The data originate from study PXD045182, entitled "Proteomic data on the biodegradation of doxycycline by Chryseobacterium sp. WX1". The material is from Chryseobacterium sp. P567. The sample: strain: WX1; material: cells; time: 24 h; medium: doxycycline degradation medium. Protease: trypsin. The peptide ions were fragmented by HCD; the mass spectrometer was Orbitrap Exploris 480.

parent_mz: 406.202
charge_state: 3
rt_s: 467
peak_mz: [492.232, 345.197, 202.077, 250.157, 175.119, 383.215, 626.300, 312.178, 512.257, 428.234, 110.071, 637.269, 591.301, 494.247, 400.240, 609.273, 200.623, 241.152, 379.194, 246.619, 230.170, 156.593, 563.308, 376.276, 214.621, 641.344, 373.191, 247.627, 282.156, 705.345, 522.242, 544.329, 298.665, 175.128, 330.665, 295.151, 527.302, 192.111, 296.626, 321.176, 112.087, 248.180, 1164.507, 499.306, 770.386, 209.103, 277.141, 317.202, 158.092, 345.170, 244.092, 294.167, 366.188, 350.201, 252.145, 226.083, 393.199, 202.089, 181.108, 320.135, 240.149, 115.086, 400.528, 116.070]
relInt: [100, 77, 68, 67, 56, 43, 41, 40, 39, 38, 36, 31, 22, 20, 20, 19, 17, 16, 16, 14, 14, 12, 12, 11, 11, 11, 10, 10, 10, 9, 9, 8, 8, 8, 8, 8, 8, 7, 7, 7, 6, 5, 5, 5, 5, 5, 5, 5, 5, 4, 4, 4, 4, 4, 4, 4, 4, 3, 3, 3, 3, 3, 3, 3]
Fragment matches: 110.071 = imm. H | 112.087 = imm. R-NH3 | 156.593 = y2++ | 158.092 = y1-NH3+ | 175.119 = y1+ | 181.108 = AH-CO internal | 192.111 = y3++ | 209.103 = AH internal | 226.083 = NE-H2O internal | 230.170 = cleaved tag | 244.092 = NE internal | 247.627 = y4-H2O++ | 294.167 = y2-H2O+ | 295.151 = y2-NH3+ | 312.178 = y2+ | 317.202 = a1+ | 345.197 = b1+ | 366.188 = y3-NH3+ | 383.215 = y3+ | 400.528 = prec-NH3+++ | 428.234 = b2-CH4SO+ | 492.232 = b2+ | 494.247 = y4-H2O+ | 512.257 = y4+ | 527.302 = b3-CH4SO+ | 563.308 = a3+ | 591.301 = b3+ | 609.273 = y5-NH3+ | 626.300 = y5+ | 641.344 = b4-CH4SO+ | 705.345 = b4+ | 770.386 = b5-CH4SO+
Assignment: [TMT6plex]-DM[Oxidation]VNEAHR
P(correct): 0.99
Modified residues: a TMT 6/10/11-plex tag on the N-terminus and oxidation on M2
Backbone bonds with an ion: 7 of 7
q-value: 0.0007
Precursor neutral mass: 1215.584 Da
Order not fixed by the main ion series: none